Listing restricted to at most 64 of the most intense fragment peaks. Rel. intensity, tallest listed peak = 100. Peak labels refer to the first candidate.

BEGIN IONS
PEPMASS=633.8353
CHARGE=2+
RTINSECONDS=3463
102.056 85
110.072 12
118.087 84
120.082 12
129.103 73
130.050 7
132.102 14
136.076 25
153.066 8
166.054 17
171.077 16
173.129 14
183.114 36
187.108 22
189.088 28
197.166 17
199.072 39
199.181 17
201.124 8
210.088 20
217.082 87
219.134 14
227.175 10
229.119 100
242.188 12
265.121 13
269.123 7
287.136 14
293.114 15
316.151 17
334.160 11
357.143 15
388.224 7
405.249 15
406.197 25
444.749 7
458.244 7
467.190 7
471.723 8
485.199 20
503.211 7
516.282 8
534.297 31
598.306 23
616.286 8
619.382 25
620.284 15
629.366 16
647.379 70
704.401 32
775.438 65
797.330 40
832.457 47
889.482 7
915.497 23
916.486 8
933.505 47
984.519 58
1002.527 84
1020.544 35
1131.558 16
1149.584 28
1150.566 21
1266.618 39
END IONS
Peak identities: 118.087 y1 +V, 334.160 y3 +SE, 620.284 y7, 242.188 b2 +KL, 405.249 b3 +Y, 534.297 b4 +E, 647.379 b5 +I, 704.401 b6 +G, 775.438 b7 +A, 388.224 b7^2, 832.457 b8 +G, 933.505 b9 +T, 1020.544 b10 +S, 1149.584 b11 +E, 229.119 y2-18, 316.151 y3-18, 516.282 b4-18, 629.366 b5-18, 915.497 b9-18, 916.486 b9-17, 458.244 b9-18^2, 1002.527 b10-18, 1131.558 b11-18, 619.382 a5, 171.077 int(TS-18), 189.088 int(TS), 199.072 int(SE-18), 217.082 int(SE), 265.121 int(YE-28), 287.136 int(GAGT), 293.114 int(YE), 406.197 int(LYE), 102.056 E immonium, 136.076 Y immonium
Candidates, best first: {"KLYEIGAGTSEV": 0.99}
PTMs: none; Chemical formula: C56H91N13O20; Calculated monoisotopic mass: 1265.6503 Da; Precursor mass error: +4.5 ppm; Bond coverage: 10 of 11; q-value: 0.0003; Neutral mass: 1265.656 Da

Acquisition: The material is from Homo sapiens. The sample: extract: MHC class I immunoprecipitated peptides. Peptides analyzed as is, no protease digest. Instrument of acquisition: orbitrap.